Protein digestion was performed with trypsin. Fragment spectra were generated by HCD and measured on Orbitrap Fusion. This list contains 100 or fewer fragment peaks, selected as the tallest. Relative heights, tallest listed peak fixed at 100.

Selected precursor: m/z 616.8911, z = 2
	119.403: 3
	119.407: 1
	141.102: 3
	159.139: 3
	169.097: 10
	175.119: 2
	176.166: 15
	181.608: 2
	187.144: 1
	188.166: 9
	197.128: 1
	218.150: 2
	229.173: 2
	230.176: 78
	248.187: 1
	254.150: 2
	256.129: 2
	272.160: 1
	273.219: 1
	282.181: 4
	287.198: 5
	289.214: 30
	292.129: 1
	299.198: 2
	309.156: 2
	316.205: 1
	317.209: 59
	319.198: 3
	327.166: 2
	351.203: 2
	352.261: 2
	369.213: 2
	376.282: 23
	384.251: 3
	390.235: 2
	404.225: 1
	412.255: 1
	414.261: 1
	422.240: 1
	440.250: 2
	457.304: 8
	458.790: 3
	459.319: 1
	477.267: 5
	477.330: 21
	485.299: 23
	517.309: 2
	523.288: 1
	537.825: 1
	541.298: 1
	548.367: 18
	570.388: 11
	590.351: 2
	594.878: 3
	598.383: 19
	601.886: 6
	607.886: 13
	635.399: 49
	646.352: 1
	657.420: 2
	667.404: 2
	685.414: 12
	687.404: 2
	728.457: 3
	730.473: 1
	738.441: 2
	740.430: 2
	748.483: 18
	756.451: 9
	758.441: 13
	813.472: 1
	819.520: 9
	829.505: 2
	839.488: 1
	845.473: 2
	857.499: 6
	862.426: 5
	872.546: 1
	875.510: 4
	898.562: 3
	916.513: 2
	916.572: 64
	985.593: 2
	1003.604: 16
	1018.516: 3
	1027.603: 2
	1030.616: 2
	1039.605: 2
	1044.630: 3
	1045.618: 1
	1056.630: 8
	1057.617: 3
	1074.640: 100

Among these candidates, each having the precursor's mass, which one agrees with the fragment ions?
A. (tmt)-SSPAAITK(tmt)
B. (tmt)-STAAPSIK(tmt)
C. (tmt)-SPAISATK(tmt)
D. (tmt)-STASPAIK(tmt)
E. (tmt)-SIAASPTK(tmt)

C - (tmt)-SPAISATK(tmt).

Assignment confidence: 99%
Assignments: internal-PA-CO (141.102), internal-PA (169.097), internal-AIS-H2O (254.150), internal-AIS (272.160), a1 (289.214), b1 (317.209), y1 (376.282), b2 (414.261), a3 (457.304), y7^2 (458.790), y2-H2O (459.319), y2 (477.330), b3 (485.299), y3 (548.367), a4 (570.388), b4 (598.383), p-H2O^2 (607.886), y4 (635.399), a5 (657.420), b5-H2O (667.404), b5 (685.414), a6 (728.457), y5-H2O (730.473), b6-H2O (738.441), y5 (748.483), b6 (756.451), y6 (819.520), a7 (829.505), b7-H2O (839.488), b7 (857.499), y7-H2O (898.562), y7 (916.572)